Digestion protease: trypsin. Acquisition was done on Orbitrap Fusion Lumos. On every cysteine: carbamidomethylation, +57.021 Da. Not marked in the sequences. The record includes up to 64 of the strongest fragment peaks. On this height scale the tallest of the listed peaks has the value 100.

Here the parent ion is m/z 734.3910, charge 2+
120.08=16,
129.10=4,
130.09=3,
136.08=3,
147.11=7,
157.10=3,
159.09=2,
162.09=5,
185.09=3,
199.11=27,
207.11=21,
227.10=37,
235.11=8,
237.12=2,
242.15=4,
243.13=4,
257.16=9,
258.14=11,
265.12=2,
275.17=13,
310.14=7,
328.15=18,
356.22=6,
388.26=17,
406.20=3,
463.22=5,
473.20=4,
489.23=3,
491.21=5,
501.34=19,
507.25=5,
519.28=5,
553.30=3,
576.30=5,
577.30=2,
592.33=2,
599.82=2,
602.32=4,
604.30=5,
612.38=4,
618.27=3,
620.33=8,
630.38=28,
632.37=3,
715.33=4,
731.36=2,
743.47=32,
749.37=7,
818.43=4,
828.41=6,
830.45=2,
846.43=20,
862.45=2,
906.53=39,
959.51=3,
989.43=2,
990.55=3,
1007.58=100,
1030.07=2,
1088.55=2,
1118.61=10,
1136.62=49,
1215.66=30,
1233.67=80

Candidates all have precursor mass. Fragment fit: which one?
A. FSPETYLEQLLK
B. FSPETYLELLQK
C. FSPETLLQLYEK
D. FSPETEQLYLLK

B, peptide FSPETYLELLQK.

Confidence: 99%
What each peak is: Imm-F (120.08), y1-H2O (129.10), y1-NH3 (130.09), Imm-Y (136.08), y1 (147.11), int(SP-CO) (157.10), int(SP) (185.09), int(PE-CO) (199.11), a2 (207.11), int(PE) (227.10), b2 (235.11), int(TY-CO) (237.12), int(LQ) (242.15), int(LE) (243.13), y2-H2O (257.16), y2-NH3 (258.14), int(TY) (265.12), y2 (275.17), int(PET-H2O) (310.14), int(PET) (328.15), int(LEL) (356.22), y3 (388.26), int(YLE) (406.20), int(PETY) (491.21), y4 (501.34), int(ETYL) (507.25), int(YLEL) (519.28), int(PETYL) (604.30), y5-H2O (612.38), y5 (630.38), y6 (743.47), y7 (906.53), y8-NH3 (990.55), y8 (1007.58), y9-H2O (1118.61), y9 (1136.62), y10-H2O (1215.66), y10 (1233.67)